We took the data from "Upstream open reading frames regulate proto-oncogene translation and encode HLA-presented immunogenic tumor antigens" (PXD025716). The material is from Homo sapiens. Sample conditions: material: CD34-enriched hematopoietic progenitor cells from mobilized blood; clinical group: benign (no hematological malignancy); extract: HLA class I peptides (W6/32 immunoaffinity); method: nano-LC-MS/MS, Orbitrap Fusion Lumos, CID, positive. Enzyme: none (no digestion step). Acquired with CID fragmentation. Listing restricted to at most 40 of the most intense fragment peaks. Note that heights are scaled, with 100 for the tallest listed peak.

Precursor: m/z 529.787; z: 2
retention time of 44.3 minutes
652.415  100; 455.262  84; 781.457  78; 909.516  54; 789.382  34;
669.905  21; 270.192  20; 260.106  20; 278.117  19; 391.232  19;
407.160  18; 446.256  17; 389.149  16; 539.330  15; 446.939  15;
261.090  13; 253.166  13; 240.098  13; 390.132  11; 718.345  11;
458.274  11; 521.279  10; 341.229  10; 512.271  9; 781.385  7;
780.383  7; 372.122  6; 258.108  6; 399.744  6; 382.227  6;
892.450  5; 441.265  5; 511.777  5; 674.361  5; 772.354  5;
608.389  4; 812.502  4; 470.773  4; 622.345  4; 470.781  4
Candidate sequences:
#1 IRAPTIEQM 99%
Mods: none | Elemental formula: C45H79N13O14S | Theoretical neutral mass: 1057.5590 Da | Matched intensity: 83% | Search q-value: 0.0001 | Protein: Mitogen-activated protein kinase 1 (MAPK1, P28482) | Protein positions: 90-98 | Organism: Homo sapiens | Observed mass: 1057.559 Da
Labelled peaks:
652.415  100 [b6]; 455.262  84 [b8++]; 781.457  78 [b7]; 909.516  54 [b8]; 789.382  34 [y7];
669.905  21 [none]; 270.192  20 [b2]; 260.106  20 [y2-H2O]; 278.117  19 [y2]; 391.232  19 [b7++];
407.160  18 [y3]; 446.256  17 [b8-H2O++]; 389.149  16 [y3-H2O]; 539.330  15 [b5]; 446.939  15 [none];
261.090  13 [y2-NH3]; 253.166  13 [b2-NH3]; 240.098  13 [internal-EQ-H2O]; 390.132  11 [y3-NH3]; 718.345  11 [y6];
458.274  11 [none]; 521.279  10 [precursor-NH3++]; 341.229  10 [b3]; 512.271  9 [none]; 781.385  7 [none];
780.383  7 [none]; 372.122  6 [none]; 258.108  6 [internal-EQ]; 399.744  6 [none]; 382.227  6 [b7-H2O++];
892.450  5 [none]; 441.265  5 [none]; 511.777  5 [none]; 674.361  5 [none]; 772.354  5 [y7-NH3];
608.389  4 [none]; 812.502  4 [none]; 470.773  4 [none]; 622.345  4 [none]; 470.781  4 [none]